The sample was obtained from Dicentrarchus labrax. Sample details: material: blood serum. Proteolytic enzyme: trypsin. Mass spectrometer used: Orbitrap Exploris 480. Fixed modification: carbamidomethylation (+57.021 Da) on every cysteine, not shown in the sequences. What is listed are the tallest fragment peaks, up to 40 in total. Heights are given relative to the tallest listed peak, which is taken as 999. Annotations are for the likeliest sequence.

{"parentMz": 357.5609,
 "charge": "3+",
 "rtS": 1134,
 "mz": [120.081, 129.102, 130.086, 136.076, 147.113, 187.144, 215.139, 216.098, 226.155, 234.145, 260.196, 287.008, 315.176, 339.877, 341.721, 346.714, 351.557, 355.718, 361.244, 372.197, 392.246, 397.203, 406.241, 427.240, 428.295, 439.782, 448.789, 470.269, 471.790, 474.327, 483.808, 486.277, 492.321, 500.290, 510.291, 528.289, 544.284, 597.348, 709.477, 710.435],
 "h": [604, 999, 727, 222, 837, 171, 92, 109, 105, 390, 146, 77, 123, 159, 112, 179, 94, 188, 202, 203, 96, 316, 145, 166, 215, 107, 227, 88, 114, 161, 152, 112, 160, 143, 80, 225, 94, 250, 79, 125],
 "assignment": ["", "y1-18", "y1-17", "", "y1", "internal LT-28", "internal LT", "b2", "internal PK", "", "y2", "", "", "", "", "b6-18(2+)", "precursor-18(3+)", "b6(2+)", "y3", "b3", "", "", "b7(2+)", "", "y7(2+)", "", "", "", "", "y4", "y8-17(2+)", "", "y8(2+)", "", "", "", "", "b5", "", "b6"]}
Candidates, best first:
* SQRPKLTLK (0.99)
Mods: none
Molecular formula: C47H87N15O13
Calculated monoisotopic mass: 1069.6608 Da
Mass error: +0.1 ppm
Cleavages seen: 7 of 8
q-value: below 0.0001